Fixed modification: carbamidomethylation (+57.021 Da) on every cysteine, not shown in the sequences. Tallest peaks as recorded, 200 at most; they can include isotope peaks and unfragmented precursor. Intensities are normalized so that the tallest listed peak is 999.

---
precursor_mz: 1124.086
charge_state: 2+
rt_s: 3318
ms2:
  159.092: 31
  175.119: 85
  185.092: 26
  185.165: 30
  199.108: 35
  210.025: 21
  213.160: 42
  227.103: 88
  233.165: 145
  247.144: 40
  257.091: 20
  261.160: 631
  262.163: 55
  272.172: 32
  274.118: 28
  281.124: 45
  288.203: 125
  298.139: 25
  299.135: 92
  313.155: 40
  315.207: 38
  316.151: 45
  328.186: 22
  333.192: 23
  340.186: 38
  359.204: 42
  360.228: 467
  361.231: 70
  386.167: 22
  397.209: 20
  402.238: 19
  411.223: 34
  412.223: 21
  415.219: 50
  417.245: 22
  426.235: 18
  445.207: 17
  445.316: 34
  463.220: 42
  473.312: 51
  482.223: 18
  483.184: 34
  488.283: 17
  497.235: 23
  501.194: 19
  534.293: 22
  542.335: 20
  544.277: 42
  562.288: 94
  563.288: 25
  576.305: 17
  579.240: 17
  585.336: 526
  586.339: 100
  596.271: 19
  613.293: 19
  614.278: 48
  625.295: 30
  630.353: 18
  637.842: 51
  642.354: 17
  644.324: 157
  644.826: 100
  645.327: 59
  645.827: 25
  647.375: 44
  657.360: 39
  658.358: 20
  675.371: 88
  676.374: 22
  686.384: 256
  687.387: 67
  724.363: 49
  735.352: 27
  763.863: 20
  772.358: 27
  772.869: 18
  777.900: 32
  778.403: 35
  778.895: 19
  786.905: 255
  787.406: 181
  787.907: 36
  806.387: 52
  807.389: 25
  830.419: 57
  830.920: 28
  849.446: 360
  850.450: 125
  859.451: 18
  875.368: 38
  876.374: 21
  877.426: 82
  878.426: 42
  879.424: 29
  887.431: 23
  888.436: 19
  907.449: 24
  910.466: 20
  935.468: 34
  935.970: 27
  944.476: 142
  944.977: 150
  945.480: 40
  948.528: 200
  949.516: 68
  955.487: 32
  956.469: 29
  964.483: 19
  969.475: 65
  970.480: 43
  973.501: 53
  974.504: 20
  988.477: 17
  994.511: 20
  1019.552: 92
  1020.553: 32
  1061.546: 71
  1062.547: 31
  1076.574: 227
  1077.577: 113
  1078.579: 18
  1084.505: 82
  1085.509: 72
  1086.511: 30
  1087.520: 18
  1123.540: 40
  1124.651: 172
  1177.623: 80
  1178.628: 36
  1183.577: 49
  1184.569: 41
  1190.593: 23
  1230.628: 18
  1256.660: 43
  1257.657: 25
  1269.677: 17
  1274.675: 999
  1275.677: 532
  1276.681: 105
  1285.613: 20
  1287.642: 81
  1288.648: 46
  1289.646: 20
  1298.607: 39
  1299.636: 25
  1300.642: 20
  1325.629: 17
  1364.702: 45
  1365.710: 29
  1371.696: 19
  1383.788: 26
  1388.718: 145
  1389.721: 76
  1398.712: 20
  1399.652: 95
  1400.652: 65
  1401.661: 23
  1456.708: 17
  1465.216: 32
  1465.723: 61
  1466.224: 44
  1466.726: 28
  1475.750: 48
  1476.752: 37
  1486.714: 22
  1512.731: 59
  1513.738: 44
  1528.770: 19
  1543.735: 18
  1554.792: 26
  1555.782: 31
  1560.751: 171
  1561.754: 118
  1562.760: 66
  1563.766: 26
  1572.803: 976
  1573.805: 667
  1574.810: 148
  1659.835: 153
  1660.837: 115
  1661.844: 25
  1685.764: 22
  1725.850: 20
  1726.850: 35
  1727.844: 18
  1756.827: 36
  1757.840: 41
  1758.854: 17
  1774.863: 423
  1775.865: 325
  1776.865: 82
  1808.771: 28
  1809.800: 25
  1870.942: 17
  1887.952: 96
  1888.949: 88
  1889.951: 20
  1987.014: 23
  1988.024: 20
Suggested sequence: LFVLN(+0.98)SPSNPTGAVYTPAEIR (confidence 99%)
Chemical formula: C102H159N25O32
Backbone bonds with an ion: 18 of 20
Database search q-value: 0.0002
From protein: Aspartate aminotransferase (aspC, Q55128)
Location: 166-186
Protein's organism: Synechocystis sp.
Order taken from the database: L1-F2, A13-V14
Marked peaks: [(175.12, "y1"), (185.09, "int. SP"), (185.17, "int. VL-CO"), (199.11, "int. PT"), (213.16, "int. VL"), (233.17, "a2"), (247.14, "int. FV"), (261.16, "b2"), (262.16, "b2 isotope"), (281.12, "int. PSN-H2O"), (288.20, "y2"), (298.14, "int. PAE"), (299.14, "int. PSN"), (316.15, "int. LN(+0.98)S"), (328.19, "int. VLN(+0.98)"), (360.23, "b3"), (361.23, "b3 isotope"), (386.17, "int. SPSN"), (411.22, "int. PAEI"), (415.22, "int. VLN(+0.98)S"), (417.25, "y3"), (426.24, "int. PTGAV"), (445.32, "a4"), (473.31, "b4"), (488.28, "y4"), (497.24, "int. PSNPT"), (585.34, "y5"), (586.34, "y5 isotope"), (637.84, "y12++"), (647.38, "a6"), (657.36, "b6-H2O"), (658.36, "b6-H2O isotope"), (675.37, "b6"), (676.37, "b6 isotope"), (686.38, "y6"), (687.39, "y6 isotope"), (777.90, "y15-H2O++"), (778.40, "y15-H2O++ isotope"), (786.91, "y15++"), (787.41, "y15++ isotope"), (787.91, "y15++ 2nd isotope"), (830.42, "y16++"), (830.92, "y16++ isotope"), (849.45, "y7"), (850.45, "y7 isotope"), (859.45, "b8"), (935.47, "y18-H2O++"), (935.97, "y18-H2O++ isotope"), (944.48, "y18++"), (944.98, "y18++ isotope"), (945.48, "y18++ 2nd isotope"), (955.49, "b9-H2O"), (956.47, "b9-NH3"), (973.50, "b9"), (974.50, "b9 isotope"), (1019.55, "y9"), (1020.55, "y9 isotope"), (1076.57, "y10"), (1077.58, "y10 isotope"), (1078.58, "y10 2nd isotope"), (1177.62, "y11"), (1178.63, "y11 isotope"), (1256.66, "y12-H2O"), (1257.66, "y12-H2O isotope"), (1274.68, "y12"), (1275.68, "y12 isotope"), (1276.68, "y12 2nd isotope"), (1371.70, "y13-NH3"), (1388.72, "y13"), (1389.72, "y13 isotope"), (1475.75, "y14"), (1476.75, "y14 isotope"), (1554.79, "y15-H2O"), (1555.78, "y15-NH3"), (1572.80, "y15"), (1573.81, "y15 isotope"), (1574.81, "y15 2nd isotope"), (1659.84, "y16"), (1660.84, "y16 isotope"), (1661.84, "y16 2nd isotope"), (1774.86, "y17"), (1775.87, "y17 isotope"), (1776.87, "y17 2nd isotope"), (1887.95, "y18"), (1888.95, "y18 isotope"), (1889.95, "y18 2nd isotope"), (1987.01, "y19"), (1988.02, "y19 isotope")]

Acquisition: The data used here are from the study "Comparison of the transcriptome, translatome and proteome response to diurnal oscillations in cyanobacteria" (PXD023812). The sample under study is from Synechocystis sp. PCC 6803 substr. GT-I. The sample: strain: PCC 6803 substrain GT-I; material: cells; medium: BG-11; setting: turbidostat photobioreactor, artificial day-night light regime, 7% CO2. The enzyme used for digestion was trypsin. Instrument: Q Exactive HF (fragmentation by HCD).